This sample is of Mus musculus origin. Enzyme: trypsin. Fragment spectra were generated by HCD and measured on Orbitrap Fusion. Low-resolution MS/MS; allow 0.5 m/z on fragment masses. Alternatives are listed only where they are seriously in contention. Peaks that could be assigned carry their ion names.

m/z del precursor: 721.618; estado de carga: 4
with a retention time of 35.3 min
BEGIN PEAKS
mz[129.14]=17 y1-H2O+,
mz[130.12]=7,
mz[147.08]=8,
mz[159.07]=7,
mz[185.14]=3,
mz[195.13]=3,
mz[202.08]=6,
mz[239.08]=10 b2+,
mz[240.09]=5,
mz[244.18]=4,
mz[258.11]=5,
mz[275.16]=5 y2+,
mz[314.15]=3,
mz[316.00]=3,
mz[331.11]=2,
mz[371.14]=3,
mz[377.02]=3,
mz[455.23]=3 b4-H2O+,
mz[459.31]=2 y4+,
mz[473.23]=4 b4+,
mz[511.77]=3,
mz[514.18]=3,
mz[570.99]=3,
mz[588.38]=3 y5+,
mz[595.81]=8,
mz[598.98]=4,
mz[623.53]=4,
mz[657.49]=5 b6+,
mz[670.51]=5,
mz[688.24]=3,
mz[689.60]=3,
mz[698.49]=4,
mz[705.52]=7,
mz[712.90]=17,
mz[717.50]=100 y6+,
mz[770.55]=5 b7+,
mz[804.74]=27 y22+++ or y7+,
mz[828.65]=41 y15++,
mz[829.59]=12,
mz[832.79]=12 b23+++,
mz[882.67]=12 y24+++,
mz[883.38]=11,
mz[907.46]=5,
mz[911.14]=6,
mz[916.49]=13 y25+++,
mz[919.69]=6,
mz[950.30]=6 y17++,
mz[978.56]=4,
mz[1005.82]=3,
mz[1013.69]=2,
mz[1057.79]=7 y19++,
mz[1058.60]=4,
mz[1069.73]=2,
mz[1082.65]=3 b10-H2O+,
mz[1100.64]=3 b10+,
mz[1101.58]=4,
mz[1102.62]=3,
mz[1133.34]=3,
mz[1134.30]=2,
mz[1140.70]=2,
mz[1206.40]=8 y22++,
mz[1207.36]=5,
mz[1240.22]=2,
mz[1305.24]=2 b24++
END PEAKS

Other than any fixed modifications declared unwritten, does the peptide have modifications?
None to report.

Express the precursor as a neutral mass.
2882.443 Da, i.e. (m/z − 1.00728) × 4.

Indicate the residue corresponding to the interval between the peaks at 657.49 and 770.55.
The peaks are 113.06 apart, matching leucine or isoleucine (L/I) with residue mass 113.08.

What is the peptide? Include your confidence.
HTSFPSLSQDKPSPERTLASEEALQK (confident, 99%)

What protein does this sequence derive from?
Mitochondrial fission regulator 1 (Mtfr1, Q99MB2), residues 117 to 142.

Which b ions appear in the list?
b2, b4, b6, b7, b10, b23 and b24.